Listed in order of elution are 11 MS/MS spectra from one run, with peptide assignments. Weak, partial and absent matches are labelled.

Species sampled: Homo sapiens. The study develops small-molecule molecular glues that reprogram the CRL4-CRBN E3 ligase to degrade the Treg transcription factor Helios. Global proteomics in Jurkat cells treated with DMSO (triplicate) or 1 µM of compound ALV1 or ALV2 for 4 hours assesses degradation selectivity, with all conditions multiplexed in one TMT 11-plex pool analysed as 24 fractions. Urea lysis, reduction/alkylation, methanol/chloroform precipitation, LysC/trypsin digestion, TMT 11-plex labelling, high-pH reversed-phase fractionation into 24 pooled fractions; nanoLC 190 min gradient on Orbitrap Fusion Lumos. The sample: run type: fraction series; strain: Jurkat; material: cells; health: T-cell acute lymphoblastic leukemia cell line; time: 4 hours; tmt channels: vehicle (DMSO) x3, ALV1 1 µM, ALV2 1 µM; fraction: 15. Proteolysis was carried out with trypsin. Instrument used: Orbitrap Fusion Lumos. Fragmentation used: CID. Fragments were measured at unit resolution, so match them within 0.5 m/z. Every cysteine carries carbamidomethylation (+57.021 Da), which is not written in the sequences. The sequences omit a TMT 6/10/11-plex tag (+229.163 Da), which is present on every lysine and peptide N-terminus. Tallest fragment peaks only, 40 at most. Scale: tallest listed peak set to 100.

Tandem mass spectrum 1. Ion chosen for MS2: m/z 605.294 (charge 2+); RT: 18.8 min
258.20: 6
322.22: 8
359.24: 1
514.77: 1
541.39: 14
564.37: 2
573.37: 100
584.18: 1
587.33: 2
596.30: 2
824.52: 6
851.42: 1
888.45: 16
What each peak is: y2 +M(ox)R (322.22) | y7 (851.42) | b1 +E (359.24) | b6 (888.45) | p-H2O^2 (596.30)
Best candidate: EGPLM(ox)DM(ox)R
Est. probability: 90%

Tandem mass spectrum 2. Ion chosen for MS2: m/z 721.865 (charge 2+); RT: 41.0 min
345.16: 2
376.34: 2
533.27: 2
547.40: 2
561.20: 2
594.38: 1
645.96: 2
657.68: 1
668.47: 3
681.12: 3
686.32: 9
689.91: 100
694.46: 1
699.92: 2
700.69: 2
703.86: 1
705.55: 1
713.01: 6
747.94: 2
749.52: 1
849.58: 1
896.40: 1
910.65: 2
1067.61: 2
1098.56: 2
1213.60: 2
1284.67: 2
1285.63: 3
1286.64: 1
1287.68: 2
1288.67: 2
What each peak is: y1 +K (376.34) | p-H2O^2 (713.01)
Best candidate: DAMMAM(ox)NGK
Est. probability: 35%
Other possibilities: DAM(ox)MAMNGK - 30%; DAMM(ox)AMNGK - 25%

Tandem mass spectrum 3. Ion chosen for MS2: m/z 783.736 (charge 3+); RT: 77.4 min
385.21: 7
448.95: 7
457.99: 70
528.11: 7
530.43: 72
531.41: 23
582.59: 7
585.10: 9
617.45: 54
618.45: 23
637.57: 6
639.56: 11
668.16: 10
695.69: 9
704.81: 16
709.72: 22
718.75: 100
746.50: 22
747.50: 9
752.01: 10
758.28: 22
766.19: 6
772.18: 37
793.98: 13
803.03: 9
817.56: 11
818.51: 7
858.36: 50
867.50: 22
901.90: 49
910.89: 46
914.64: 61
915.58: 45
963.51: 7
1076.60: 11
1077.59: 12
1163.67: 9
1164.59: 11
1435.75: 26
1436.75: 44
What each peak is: y3 +PGK (530.43) | y4 +S (617.45) | y6 +AE (817.56) | y7 +P (914.64) | y7^2 (457.99) | y12^2 (637.57) | b6 (963.51) | b7 +L (1076.60) | b8 +S (1163.67) | b8^2 (582.59) | b10^2 +GG (639.56) | b11^2 +G (668.16) | b12 +T (1435.75) | b12^2 (718.75) | b16^2 (910.89) | y7-H2O^2 (448.95) | y9-H2O^2 (528.11) | y11-H2O^2 (585.10) | y5 or b4 (746.50) | y3 M+1 (531.41) | y6 M+1 (818.51) | y7 M+1 (915.58)
Best candidate: TWTQGCLSGGGTPAESPGK
Est. probability: 99%

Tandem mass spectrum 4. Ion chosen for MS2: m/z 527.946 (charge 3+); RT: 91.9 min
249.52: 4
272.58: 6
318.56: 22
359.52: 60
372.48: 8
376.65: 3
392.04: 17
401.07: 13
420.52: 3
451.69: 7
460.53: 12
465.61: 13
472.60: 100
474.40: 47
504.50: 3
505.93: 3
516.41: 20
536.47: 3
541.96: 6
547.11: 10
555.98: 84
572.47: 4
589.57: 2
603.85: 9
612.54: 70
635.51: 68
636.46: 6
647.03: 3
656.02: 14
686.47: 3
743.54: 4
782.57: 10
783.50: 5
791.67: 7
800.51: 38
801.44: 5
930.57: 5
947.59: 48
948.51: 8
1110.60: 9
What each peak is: y3 +SPR (359.52) | y4 +I (472.60) | y5 +Y (635.51) | y5^2 (318.56) | y6 +F (782.57) | y7^2 +G (420.52) | y9^2 +NG (505.93) | b3 +NLD (572.47) | b4 +N (686.47) | b5 +G (743.54) | b6 +G (800.51) | b6^2 (401.07) | b7 +F (947.59) | b7^2 (474.40) | b8 +Y (1110.60) | b8^2 (555.98) | b9^2 +I (612.54) | b10^2 +S (656.02) | b7-NH3 (930.57) | b7-H2O^2 (465.61) | b8-H2O^2 (547.11) | b10-H2O^2 (647.03) | y6^2 or b6-H2O^2 (392.04) | y5 M+1 (636.46) | b6 M+1 (801.44) | b7 M+1 (948.51)
Best candidate: NLDNGGFYISPR
Est. probability: 99%

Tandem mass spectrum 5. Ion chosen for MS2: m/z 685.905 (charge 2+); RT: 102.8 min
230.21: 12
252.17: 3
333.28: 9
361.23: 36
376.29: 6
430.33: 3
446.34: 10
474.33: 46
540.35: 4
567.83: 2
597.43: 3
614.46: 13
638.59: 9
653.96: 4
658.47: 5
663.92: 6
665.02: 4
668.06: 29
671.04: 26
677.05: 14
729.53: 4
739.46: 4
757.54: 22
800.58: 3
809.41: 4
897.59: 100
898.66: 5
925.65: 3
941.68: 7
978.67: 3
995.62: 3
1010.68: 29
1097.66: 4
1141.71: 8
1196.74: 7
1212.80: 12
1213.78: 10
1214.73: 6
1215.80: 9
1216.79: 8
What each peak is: y6 (614.46) | y8 +SV (800.58) | y9 +P (897.59) | y10 +L (1010.68) | b1 +M (361.23) | b2 +L (474.33) | b4 +PS (658.47) | b5 +V (757.54) | b7 +PA (925.65) | b9 +TA (1097.66) | b10 +V (1196.74) | y6-NH3 (597.43) | b5-H2O (739.46) | a1 (333.28) | a5 (729.53) | y4 or a2 (446.34) | p-H2O^2 (677.05) | y9 M+1 (898.66)
Best candidate: MLPSVPATAVR
Est. probability: 99%

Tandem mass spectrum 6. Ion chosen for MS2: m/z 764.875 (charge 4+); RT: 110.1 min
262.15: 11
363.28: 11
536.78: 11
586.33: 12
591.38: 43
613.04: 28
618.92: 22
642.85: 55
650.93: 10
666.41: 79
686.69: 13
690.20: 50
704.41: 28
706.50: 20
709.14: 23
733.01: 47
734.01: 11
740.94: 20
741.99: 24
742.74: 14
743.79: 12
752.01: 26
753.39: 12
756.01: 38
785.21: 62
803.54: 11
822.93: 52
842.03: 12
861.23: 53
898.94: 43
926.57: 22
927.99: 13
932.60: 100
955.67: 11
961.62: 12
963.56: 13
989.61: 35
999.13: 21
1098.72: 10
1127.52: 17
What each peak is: y2 +SR (262.15) | y3 +T (363.28) | y5 +DL (591.38) | y6 +L (704.41) | y7 +V (803.54) | y8 +E (932.60) | y9 +G (989.61) | b11^2 (741.99) | b13^2 +AE (842.03) | b15^2 +TA (927.99) | b16^2 +A (963.56) | b16^3 (642.85) | b17^2 +A (999.13) | b17^3 (666.41) | b18^3 +A (690.20) | b19^3 +G (709.14) | b20^2 +E (1127.52) | b21^3 +V (785.21) | b22^3 +L (822.93) | b23^3 +D (861.23) | b24^3 +L (898.94) | b26^3 +TS (961.62)
Best candidate: HMLTHTDSQSDAETAAAAGEVLDLTSR
Est. probability: 99%

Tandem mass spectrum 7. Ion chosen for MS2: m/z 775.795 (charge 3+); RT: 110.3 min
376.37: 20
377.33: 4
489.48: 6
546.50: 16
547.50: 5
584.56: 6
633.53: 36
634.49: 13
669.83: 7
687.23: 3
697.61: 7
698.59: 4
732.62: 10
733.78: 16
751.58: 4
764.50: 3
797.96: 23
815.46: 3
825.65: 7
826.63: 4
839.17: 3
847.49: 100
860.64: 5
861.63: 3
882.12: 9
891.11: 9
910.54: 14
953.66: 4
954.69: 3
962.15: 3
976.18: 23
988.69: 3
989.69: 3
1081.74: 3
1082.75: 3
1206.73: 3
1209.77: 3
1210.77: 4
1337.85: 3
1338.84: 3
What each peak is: y1 +K (376.37) | y2 +L (489.48) | y3 +G (546.50) | y4 +S (633.53) | y5 +V (732.62) | y6 +Q (860.64) | y7 +Q (988.69) | y10^2 +QQQ (687.23) | b3 +QLL (584.56) | b4 +L (697.61) | b5 +Q (825.65) | b6 +Q (953.66) | b7 +Q (1081.74) | b8 +Q (1209.77) | b9 +Q (1337.85) | b10^2 +Q (733.78) | y1 M+1 (377.33) | y3 M+1 (547.50) | y4 M+1 (634.49) | b4 M+1 (698.59) | b5 M+1 (826.63) | y6 M+1 (861.63) | b6 M+1 (954.69)
Best candidate: QLLLQQQQQQQVSGLK
Est. probability: 99%

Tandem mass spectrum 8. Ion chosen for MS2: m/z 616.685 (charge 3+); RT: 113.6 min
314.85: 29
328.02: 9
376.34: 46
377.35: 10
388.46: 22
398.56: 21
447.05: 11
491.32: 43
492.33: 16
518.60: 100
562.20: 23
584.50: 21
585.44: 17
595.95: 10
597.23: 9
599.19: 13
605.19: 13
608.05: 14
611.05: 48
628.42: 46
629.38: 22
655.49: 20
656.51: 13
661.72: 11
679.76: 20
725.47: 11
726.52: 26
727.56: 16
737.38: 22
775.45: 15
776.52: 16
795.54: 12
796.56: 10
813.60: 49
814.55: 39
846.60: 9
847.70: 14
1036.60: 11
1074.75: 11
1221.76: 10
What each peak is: y1 +K (376.34) | y2 +D (491.32) | y3 +H (628.42) | y3^2 (314.85) | y4 +F (775.45) | y4^2 (388.46) | y6^2 +PY (518.60) | y7^2 +S (562.20) | y8^2 +A (597.23) | b4 (584.50) | b5 +A (655.49) | b6 +A (726.52) | b7 +S (813.60) | b11^2 (679.76) | b12^2 +D (737.38) | b7-H2O (795.54) | b8-H2O^2 (447.05) | b7-H2O^2 or y8^3 (398.56) | y1 M+1 (377.35) | y2 M+1 (492.33) | y3 M+1 (629.38) | b6 M+1 (727.56)
Best candidate: AVLAAASPYFHDK
Est. probability: 99%

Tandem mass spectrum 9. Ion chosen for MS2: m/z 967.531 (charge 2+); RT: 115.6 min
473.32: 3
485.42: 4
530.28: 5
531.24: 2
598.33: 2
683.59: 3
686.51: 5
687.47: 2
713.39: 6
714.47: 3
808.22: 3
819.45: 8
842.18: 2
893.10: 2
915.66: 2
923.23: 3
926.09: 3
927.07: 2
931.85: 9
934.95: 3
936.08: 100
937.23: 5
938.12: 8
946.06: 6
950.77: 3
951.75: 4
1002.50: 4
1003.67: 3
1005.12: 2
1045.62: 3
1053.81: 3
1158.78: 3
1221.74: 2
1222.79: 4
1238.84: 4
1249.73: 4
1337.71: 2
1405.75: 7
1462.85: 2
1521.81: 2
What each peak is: y2 +PK (473.32) | y3 +G (530.28) | y5 +GV (686.51) | y9 (1221.74) | b3 +ALA (485.42) | b4 +L (598.33) | b5 +D (713.39) | b7 +CE (1002.50) | y3 M+1 (531.24) | y5 M+1 (687.47) | b5 M+1 (714.47) | b7 M+1 (1003.67)
Best candidate: ALALDCEM(ox)VGVGPK
Est. probability: 90%

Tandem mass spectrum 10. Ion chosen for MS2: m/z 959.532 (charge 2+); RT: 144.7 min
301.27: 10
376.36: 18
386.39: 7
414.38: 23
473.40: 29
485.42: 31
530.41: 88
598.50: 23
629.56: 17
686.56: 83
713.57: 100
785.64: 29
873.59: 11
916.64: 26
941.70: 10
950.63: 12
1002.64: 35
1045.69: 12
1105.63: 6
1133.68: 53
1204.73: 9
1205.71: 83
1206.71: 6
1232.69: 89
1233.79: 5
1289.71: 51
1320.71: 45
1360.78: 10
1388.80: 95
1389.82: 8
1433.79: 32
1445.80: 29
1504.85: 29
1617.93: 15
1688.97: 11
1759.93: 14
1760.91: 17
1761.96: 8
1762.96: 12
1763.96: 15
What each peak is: y1 +K (376.36) | y2 +P (473.40) | y3 +G (530.41) | y4 +V (629.56) | y5 +G (686.56) | y6 +V (785.64) | y7 +M (916.64) | y8 +E (1045.69) | y9 +C (1205.71) | y10 +D (1320.71) | y11 +L (1433.79) | y12 +A (1504.85) | y13 +L (1617.93) | b1 +A (301.27) | b2 +L (414.38) | b3 +A (485.42) | b4 +L (598.50) | b5 +D (713.57) | b6 +C (873.59) | b7 +E (1002.64) | b8 +M (1133.68) | b9 +V (1232.69) | b10 +G (1289.71) | b11 +V (1388.80) | b12 +G (1445.80) | a2 (386.39) | a8 (1105.63) | a9 (1204.73) | a11 (1360.78) | p-H2O^2 (950.63) | y9 M+1 (1206.71) | b9 M+1 (1233.79) | b11 M+1 (1389.82)
Best candidate: ALALDCEMVGVGPK
Est. probability: 99%

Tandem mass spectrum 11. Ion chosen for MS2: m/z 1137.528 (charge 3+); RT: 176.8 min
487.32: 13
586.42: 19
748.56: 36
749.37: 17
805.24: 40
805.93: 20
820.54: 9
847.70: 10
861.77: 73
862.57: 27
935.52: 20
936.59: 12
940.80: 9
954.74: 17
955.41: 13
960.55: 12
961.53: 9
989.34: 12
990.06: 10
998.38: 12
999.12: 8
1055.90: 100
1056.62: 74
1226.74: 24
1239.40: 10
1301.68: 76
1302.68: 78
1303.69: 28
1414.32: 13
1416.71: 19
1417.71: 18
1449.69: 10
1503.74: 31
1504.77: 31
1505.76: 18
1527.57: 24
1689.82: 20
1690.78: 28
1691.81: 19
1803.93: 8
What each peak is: y9 (960.55) | y12 +PED (1301.68) | y13 +D (1416.71) | y14 +S (1503.74) | y15 +W (1689.82) | y27^2 (1527.57) | b2 +QE (487.32) | b3 +V (586.42) | b5 +PH (820.54) | b6 +D (935.52) | b11^2 (748.56) | b12^2 +L (805.24) | b13^2 +L (861.77) | b14^2 +W (954.74) | b15^2 +S (998.38) | b16^2 +D (1055.90) | b6 M+1 (936.59) | y9 M+1 (961.53) | y13 M+1 (1417.71) | y14 M+1 (1504.77)
Best candidate: QEVPHDGPMCDLLWSDPEDTTGWGVSPR
Est. probability: 90%